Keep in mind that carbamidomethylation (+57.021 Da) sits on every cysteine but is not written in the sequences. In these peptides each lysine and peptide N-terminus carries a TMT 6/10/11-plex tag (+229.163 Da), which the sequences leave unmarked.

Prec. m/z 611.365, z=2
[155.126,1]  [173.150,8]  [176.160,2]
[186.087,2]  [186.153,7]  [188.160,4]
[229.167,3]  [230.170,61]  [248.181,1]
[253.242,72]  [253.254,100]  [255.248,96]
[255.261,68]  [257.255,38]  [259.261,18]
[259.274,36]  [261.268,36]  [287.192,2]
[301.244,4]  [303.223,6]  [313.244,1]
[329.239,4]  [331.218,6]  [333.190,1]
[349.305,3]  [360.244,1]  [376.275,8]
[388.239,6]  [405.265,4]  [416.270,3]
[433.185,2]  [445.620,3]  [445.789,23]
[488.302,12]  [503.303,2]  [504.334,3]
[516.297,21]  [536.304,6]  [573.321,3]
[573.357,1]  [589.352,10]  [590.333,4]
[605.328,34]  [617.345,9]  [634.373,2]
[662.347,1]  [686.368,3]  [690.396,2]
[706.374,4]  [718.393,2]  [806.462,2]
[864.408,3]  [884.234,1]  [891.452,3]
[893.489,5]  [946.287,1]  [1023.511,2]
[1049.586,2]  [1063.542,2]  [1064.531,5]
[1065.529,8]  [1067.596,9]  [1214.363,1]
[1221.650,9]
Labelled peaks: y1+ at 376.275, y2+ at 504.334, y5+ at 806.462, y6+ at 893.489, b1+ at 329.239, b2+ at 416.270, b3+ at 503.303, b4+ at 590.333, b5+ at 718.393, a1+ at 301.244, a5+ at 690.396, cleaved tag at 230.170
Ranking:
1) VSSSQQK - highly likely
Molecular formula: C46[13C]8H94N12[15N]2O17
Intensity explained: 12%
Cleavages seen: 6 of 6
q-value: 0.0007
Species: Mytilus galloprovincialis
Precursor neutral mass: 1220.715 Da
Order not shown by the fragments: none

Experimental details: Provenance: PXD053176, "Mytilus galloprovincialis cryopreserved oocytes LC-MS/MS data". Derived from Mytilus galloprovincialis. The sample: material: oocytes; multiplexed conditions: seawater control, DMSO 1.5 M, ethylene glycol 1.5 M, each cryoprotectant with flash freezing or monitored slow freezing; fraction: 5. The protein sample was treated with trypsin for digestion. Acquisition was done on LTQ Orbitrap Elite.